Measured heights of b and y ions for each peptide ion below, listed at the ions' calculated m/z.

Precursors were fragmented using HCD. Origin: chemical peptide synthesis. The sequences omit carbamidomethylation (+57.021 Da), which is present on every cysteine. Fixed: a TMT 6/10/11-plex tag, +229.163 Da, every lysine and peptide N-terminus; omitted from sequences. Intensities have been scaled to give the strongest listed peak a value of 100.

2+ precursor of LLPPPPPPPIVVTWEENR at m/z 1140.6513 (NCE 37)
175.119/3 <y1>
289.162/9 <y2>
343.254/100 <b1>
418.204/3 <y3>
456.338/92 <b2>
553.391/15 <b3>
621.828/4 <y10^2>
650.444/2 <b4>
670.354/47 <y11^2>
718.880/40 <y12^2>
733.326/3 <y5>
767.407/39 <y13^2>
815.933/18 <y14^2>
834.374/5 <y6>
864.459/7 <y15^2>
912.986/2 <y16^2>
933.442/5 <y7>
1032.511/5 <y8>
1145.595/1 <y9>
1242.648/9 <y10>
1339.700/9 <y11>
1436.753/12 <y12>
1533.806/8 <y13>
1630.859/8 <y14>
1727.911/6 <y15>
1824.964/7 <y16>

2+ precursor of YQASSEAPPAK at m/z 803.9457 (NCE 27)
376.276/17 <y1>
393.234/22 <b1>
521.292/18 <b2>
544.366/9 <y3>
592.329/16 <b3>
641.418/100 <y4>
679.361/11 <b4>
712.456/33 <y5>
766.393/6 <b5>
841.498/7 <y6>
895.436/39 <b6>
928.530/11 <y7>
966.473/80 <b7>
1015.562/19 <y8>
1063.526/5 <b8>
1086.599/13 <y9>
1214.658/12 <y10>
1231.616/8 <b10>

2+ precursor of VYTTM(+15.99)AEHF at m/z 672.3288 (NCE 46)
166.086/1 <y1>
303.145/62 <y2>
329.239/100 <b1>
432.188/4 <y3>
492.302/73 <b2>
503.225/3 <y4>
593.350/61 <b3>
694.397/77 <b4>
841.433/10 <b5>
912.470/2 <b6>

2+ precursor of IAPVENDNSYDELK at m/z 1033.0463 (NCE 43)
343.254/100 <b1>
376.276/51 <y1>
414.291/66 <b2>
489.360/27 <y2>
511.344/8 <b3>
610.413/11 <b4>
618.402/24 <y3>
733.429/13 <y4>
739.455/7 <b5>
896.493/7 <y5>
968.525/7 <b7>
983.525/5 <y6>
1082.568/3 <b8>
1097.568/5 <y7>

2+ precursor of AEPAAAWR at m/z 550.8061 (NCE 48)
175.119/95 <y1>
301.207/49 <b1>
361.198/12 <y2>
430.250/100 <b2>
432.235/8 <y3>
503.272/5 <y4>
527.303/15 <b3>
574.310/5 <y5>
598.340/60 <b4>
669.377/41 <b5>
671.362/45 <y6>
740.414/7 <b6>
800.405/2 <y7>

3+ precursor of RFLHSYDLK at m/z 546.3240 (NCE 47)
193.639/27 <b1^2>
267.173/11 <b2^2>
323.716/4 <b3^2>
376.276/100 <y1>
386.271/32 <b1>
392.245/22 <b4^2>
427.745/6 <y5^2>
435.761/10 <b5^2>
489.360/60 <y2>
533.340/11 <b2>
574.806/32 <b7^2>
604.387/28 <y3>
646.424/21 <b3>
767.450/16 <y4>
783.483/7 <b4>
854.482/15 <y5>
1148.605/9 <b7>

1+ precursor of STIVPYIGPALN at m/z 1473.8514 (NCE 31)
246.145/2 <y2>
317.202/3 <b1>
414.235/6 <y4>
418.250/12 <b2>
471.256/7 <y5>
531.334/49 <b3>
584.340/4 <y6>
630.402/100 <b4>
727.455/5 <b5>
844.456/17 <y8>
890.518/35 <b6>
943.525/2 <y9>
1003.603/25 <b7>
1060.624/13 <b8>
1228.714/4 <b10>
1341.798/5 <b11>

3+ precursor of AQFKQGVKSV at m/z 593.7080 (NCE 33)
301.207/67 <b1>
429.266/33 <b2>
467.300/67 <b4^2>
531.329/100 <b5^2>
559.840/33 <b6^2>
562.376/67 <y3>
602.395/33 <y7^2>
609.374/67 <b7^2>
675.929/67 <y8^2>
718.466/67 <y5>
739.958/67 <y9^2>

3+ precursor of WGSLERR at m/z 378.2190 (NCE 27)
166.114/100 <y2^2>
175.119/49 <y1>
230.635/5 <y3^2>
287.177/6 <y4^2>
330.693/5 <y5^2>
331.220/8 <y2>
359.204/18 <y6^2>
416.250/7 <b1>
460.263/7 <y3>
473.271/25 <b2>
479.769/40 <b6^2>
560.303/57 <b3>
573.347/2 <y4>
660.379/2 <y5>
673.387/12 <b4>
717.400/3 <y6>
802.430/23 <b5>

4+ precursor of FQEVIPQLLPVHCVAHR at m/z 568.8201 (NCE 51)
175.119/24 <y1>
312.178/6 <y2>
377.239/46 <b1>
383.215/9 <y3>
390.190/10 <y6^2>
439.724/1 <y7^2>
482.283/9 <y4>
488.251/4 <y8^2>
505.297/58 <b2>
634.340/100 <b3>
642.314/18 <y5>
733.408/18 <b4>
779.373/9 <y6>
846.492/1 <b5>
878.441/3 <y7>
884.488/2 <y15^2>
975.494/15 <y8>
1088.578/2 <y9>

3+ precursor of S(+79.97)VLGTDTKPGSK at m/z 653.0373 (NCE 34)
309.195/3 <y4^2>
376.276/18 <y1>
397.169/16 <b1>
463.308/5 <y2>
487.824/9 <y5^2>
496.237/2 <b2>
520.329/6 <y3>
538.347/100 <y6^2>
595.861/7 <y7^2>
609.321/6 <b3>
617.382/97 <y4>
646.385/7 <y8^2>
666.343/2 <b4>
670.865/9 <b8^2>
674.895/25 <y9^2>
731.438/21 <y10^2>
780.972/10 <y11^2>
882.417/7 <b6>
1348.784/2 <y9>